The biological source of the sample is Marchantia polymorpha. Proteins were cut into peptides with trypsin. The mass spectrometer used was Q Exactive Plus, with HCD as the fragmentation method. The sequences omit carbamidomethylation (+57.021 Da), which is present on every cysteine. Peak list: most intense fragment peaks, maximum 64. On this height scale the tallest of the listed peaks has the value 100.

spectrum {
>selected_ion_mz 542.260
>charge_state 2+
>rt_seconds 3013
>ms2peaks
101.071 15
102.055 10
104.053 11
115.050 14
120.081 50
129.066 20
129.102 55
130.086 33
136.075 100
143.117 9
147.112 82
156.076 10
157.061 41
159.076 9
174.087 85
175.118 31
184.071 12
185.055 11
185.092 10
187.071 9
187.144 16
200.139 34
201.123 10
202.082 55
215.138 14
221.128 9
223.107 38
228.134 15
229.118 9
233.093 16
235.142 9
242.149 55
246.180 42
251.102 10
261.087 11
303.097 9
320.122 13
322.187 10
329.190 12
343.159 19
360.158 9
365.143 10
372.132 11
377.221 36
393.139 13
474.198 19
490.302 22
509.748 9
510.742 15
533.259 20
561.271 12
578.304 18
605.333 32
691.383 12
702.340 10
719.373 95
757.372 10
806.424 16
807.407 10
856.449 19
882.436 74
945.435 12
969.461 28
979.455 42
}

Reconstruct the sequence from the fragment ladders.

The precursor ion at m/z 542.260 carries charge 2+, so its neutral mass is 1082.505 Da.

y series from the C-terminal end, starting value H2O + H+ (19.018):
y1 147.112: +128.094 = K
y2 246.180: +99.068 = V
y3 377.221: +131.041 = M
y4 490.302: +113.081 = L/I
y5 605.333: +115.031 = D
y6 719.373: +114.040 = N
y7 882.436: +163.063 = Y
y8 969.461: +87.025 = S
Last y -> MH+ (whole peptide): 114.05 = N

With a proton (1.007) as the starting point, the b ladder from the N-terminus reads:
b2 202.082: +201.075 = maybe N + S; order not shown
b3 365.143: +163.061 = Y

For the matched peptide, NSYNDLMVK, the calculated mass is 1082.507 Da. The mass differences alone cannot distinguish L from I.

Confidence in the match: 0.99
Peak annotations: imm(M) (104.053) | y1-H2O (129.102) | y1-NH3 (130.086) | imm(Y) (136.075) | y1 (147.112) | a2 (174.087) | b2-H2O (184.071) | b2-NH3 (185.055) | int. DL-CO (201.123) | b2 (202.082) | int. SY-CO (223.107) | int. DL (229.118) | int. SY-H2O (233.093) | y2 (246.180) | int. SY (251.102) | int. NDL (343.159) | int. DLM (360.158) | b3 (365.143) | y3 (377.221) | int. YND (393.139) | int. NDLM (474.198) | y4 (490.302) | p-H2O^2 (533.259) | y5 (605.333) | y6-NH3 (702.340) | y6 (719.373) | y7 (882.436) | y8 (969.461)